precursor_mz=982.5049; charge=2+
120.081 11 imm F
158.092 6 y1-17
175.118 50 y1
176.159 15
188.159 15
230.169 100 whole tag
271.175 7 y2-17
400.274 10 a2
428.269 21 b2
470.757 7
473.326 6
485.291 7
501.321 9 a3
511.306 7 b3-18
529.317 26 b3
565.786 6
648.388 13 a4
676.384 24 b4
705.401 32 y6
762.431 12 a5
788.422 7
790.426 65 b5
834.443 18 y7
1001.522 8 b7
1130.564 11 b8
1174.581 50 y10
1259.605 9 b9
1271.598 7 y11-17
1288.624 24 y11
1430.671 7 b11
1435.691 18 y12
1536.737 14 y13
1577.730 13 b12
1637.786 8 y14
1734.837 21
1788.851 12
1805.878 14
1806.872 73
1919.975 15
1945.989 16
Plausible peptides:
1. [TMT6plex]-PTTFNPNEEGNFVLR (confident)
Error: -2.5 ppm; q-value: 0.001; Protein: Uncharacterized protein (NEMVEDRAFT_v1g243450, A7S7W7); Stretches of unproven order: P6-N7, G10-N11, V13-L14

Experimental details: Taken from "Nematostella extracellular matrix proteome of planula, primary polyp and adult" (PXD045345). The sample was taken from Nematostella vectensis. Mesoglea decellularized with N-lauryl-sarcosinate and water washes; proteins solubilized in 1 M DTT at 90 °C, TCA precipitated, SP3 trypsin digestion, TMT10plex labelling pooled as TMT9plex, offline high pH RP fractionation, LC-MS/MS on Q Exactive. Experimental condition: material: decellularized mesoglea (extracellular matrix). Protein digestion was performed with trypsin. Note that the instrument was Q Exactive.